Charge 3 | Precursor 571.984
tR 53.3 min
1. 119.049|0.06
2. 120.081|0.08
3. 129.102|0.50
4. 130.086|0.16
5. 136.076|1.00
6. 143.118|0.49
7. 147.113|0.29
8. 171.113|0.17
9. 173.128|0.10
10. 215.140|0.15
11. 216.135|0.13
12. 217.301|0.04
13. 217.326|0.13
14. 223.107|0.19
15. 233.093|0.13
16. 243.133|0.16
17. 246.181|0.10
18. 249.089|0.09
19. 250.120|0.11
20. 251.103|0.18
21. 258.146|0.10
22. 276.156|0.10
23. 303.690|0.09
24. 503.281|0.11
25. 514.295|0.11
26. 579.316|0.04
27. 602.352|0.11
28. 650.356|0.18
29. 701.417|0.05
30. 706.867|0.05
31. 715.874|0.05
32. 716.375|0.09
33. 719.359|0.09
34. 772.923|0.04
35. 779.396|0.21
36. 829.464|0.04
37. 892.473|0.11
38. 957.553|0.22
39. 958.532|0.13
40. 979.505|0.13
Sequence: GLLEESKGAQVVNLEK
Estimated probability: 99%
Mods: none
Formula: C74H128N20O26
Theoretical neutral mass: 1712.9309 Da
Share of listed intensity explained: 38%
Bonds covered: 9 of 15
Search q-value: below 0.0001
Taxon: Streptococcus mutans
Precursor neutral mass: 1712.930 Da
Stretches of unproven order: G1-L2, E4-K7, G8-A9, N13-L14
Fragment ions:
- 147.113: y1
- 276.156: y2
- 503.281: y4
- 602.352: y5
- 701.417: y6
- 829.464: y7
- 957.553: y9
- 715.874: y13^2+
- 171.113: b2
- 129.102: y1-H2O
- 130.086: y1-NH3
- 258.146: y2-H2O
- 706.867: y13-H2O^2+
- 143.118: a2

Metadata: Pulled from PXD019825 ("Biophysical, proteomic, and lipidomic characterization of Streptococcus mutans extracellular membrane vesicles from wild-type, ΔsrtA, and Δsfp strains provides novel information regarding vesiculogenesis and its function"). The sample analysed here came from Streptococcus mutans serotype C. Sample details: material: cytoplasmic membrane; medium: Terleckyj defined medium; genotype: wild type. Protease for the digest: trypsin. The spectra were recorded on Q Exactive HF.